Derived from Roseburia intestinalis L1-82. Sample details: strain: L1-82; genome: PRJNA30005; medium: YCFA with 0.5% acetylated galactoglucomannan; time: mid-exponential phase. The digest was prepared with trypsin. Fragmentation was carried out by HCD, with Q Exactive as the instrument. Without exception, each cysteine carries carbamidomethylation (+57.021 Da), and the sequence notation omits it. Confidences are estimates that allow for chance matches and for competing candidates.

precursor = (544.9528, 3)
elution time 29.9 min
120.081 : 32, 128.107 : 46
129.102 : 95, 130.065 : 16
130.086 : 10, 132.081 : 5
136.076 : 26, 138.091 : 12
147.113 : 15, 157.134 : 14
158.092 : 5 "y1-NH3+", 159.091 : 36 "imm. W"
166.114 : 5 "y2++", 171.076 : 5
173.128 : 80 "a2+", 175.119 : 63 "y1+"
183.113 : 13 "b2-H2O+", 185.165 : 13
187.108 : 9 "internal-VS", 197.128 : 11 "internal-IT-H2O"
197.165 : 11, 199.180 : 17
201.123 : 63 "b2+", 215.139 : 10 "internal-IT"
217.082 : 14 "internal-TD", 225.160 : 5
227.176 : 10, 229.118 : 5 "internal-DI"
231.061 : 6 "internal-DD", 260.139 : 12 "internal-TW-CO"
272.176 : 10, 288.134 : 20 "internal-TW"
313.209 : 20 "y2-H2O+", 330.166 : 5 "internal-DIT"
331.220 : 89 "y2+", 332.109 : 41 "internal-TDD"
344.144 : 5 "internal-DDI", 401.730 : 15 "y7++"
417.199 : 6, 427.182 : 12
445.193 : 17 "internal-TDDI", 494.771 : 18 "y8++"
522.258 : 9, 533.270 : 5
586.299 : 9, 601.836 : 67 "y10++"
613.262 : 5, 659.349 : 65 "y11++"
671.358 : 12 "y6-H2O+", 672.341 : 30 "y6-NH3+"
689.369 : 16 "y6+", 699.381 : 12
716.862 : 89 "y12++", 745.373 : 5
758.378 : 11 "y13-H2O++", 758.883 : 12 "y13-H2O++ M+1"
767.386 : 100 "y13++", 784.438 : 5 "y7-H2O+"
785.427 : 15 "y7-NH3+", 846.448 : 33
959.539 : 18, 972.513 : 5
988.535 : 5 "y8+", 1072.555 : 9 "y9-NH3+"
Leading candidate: VTDDITWIGVSDRR (0.99)
Molecular formula: C70H113N21O24
Theoretical neutral mass: 1631.8267 Da
Mass error: +6.0 ppm
Share of listed intensity explained: 69%
Cleavages seen: 9 of 13
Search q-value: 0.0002
Stretches of unproven order: I5-T6, G9-D12